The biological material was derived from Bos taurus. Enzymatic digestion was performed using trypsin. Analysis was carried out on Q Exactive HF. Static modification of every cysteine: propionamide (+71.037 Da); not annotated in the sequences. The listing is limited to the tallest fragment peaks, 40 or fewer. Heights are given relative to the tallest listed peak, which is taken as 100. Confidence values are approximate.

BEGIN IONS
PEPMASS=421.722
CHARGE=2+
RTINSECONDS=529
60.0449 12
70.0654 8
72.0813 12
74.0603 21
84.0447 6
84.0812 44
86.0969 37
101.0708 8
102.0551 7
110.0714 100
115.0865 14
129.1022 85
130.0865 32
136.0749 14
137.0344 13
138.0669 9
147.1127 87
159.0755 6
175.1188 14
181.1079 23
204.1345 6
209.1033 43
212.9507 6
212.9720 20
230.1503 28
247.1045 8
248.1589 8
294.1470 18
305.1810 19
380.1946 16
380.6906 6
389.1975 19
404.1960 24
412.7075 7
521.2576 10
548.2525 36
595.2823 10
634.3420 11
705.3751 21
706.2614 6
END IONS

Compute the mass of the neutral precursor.
Neutral mass = 2 × (m/z − 1.00728) = 841.429 Da.

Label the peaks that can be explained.
y1 +K (147.1127) | y2 +T (248.1589) | y6 (634.3420) | y7 +A (705.3751) | b2 +HA (209.1033) | b6 (595.2823) | y1-H2O (129.1022) | y1-NH3 (130.0865) | y2-H2O (230.1503) | a2 (181.1079) | imm(S) (60.0449) | imm(V) (72.0813) | imm(T) (74.0603) | imm(E-H2O) (84.0447) | imm(K-NH3) (84.0812) | imm(E) (102.0551) | imm(H) (110.0714)

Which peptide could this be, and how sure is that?
  HAVSEATK | 0.95

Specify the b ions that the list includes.
b2 and b6.